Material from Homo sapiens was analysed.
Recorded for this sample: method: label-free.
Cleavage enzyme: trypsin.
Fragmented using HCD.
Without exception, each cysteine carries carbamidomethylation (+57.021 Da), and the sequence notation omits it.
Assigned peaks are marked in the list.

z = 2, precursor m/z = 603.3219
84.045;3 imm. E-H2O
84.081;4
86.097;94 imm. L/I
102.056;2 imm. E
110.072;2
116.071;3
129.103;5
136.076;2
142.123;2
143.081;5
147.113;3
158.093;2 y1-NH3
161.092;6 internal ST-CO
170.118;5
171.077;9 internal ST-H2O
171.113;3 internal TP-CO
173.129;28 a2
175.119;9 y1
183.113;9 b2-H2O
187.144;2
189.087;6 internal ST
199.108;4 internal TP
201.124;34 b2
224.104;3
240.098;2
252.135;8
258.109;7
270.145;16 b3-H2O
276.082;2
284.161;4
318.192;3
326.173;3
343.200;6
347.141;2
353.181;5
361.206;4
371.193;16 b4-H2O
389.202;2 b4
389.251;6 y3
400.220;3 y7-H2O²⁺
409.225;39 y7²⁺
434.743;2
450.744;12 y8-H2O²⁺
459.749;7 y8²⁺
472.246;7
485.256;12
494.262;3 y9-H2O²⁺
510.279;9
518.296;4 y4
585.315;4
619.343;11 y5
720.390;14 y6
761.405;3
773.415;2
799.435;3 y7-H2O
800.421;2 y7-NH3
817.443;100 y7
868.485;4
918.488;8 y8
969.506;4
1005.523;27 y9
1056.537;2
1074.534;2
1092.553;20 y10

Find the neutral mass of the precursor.
1204.629 Da, where the mass equals 2 times (m/z − 1.00728).

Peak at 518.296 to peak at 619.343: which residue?
Measured gap 101.047 versus residue mass 101.048: a match to threonine (T).

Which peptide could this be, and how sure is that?
1) ISSTPTTETIR (confidence 0.99)

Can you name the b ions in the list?
b2 and b4.

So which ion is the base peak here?
That peak, m/z 817.443, is y7: the last 7 residues (PTTETIR), charge 1+.

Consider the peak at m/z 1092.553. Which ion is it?
m/z 1092.553 is y10: the last 10 residues (SSTPTTETIR), charge 1+.

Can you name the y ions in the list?
y1, y3, y4, y5, y6, y7, y8, y9 and y10.